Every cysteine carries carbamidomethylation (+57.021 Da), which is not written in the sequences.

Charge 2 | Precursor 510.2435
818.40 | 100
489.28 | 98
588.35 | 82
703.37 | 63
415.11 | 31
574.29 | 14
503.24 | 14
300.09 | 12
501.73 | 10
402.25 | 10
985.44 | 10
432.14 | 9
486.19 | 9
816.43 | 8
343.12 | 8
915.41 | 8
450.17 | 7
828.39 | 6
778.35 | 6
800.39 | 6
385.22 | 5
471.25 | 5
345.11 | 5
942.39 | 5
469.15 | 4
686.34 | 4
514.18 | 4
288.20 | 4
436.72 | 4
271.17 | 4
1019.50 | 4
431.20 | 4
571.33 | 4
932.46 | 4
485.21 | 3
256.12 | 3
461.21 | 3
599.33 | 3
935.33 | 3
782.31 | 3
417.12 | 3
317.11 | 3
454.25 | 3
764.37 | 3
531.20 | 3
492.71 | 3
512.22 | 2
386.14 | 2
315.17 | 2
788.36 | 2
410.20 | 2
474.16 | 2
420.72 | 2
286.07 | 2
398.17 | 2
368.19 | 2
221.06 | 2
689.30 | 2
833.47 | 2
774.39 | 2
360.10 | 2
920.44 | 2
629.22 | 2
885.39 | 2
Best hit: SNDDVSNLR
P(correct): 99%
Modifications: none | Precursor mass error: +4.4 ppm | Cleavages seen: 5 of 8 | Stretches of unproven order: S1-N2, N7-R9
Annotated peaks:
818.40 | 100 y(7)+
489.28 | 98 y(4)+
588.35 | 82 y(5)+
703.37 | 63 y(6)+
415.11 | 31 b(4)-NH3+
574.29 | 14 ?
503.24 | 14 ?
300.09 | 12 b(3)-NH3+
501.73 | 10 p-NH3++
402.25 | 10 y(3)+
985.44 | 10 ?
432.14 | 9 b(4)+
486.19 | 9 ?
816.43 | 8 ?
343.12 | 8 ?
915.41 | 8 ?
450.17 | 7 ?
828.39 | 6 ?
778.35 | 6 ?
800.39 | 6 y(7)-H2O+
385.22 | 5 y(3)-NH3+
471.25 | 5 ?
345.11 | 5 int. NDD
942.39 | 5 ?
469.15 | 4 ?
686.34 | 4 y(6)-NH3+
514.18 | 4 b(5)-NH3+
288.20 | 4 ?
436.72 | 4 ?
271.17 | 4 ?
1019.50 | 4 ?
431.20 | 4 ?
571.33 | 4 y(5)-NH3+
932.46 | 4 ?
485.21 | 3 ?
256.12 | 3 ?
461.21 | 3 ?
599.33 | 3 ?
935.33 | 3 ?
782.31 | 3 ?
417.12 | 3 ?
317.11 | 3 ?
454.25 | 3 ?
764.37 | 3 ?
531.20 | 3 b(5)+
492.71 | 3 ?
512.22 | 2 ?
386.14 | 2 ?
315.17 | 2 int. SNL
788.36 | 2 ?
410.20 | 2 ?
474.16 | 2 ?
420.72 | 2 ?
286.07 | 2 ?
398.17 | 2 ?
368.19 | 2 ?
221.06 | 2 ?
689.30 | 2 ?
833.47 | 2 ?
774.39 | 2 ?
360.10 | 2 ?
920.44 | 2 ?
629.22 | 2 ?
885.39 | 2 ?

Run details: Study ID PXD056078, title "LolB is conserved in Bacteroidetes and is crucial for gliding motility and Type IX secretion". In terms of species, the sample is from Flavobacterium johnsoniae. Cleaved with trypsin. Spectra from timsTOF Pro.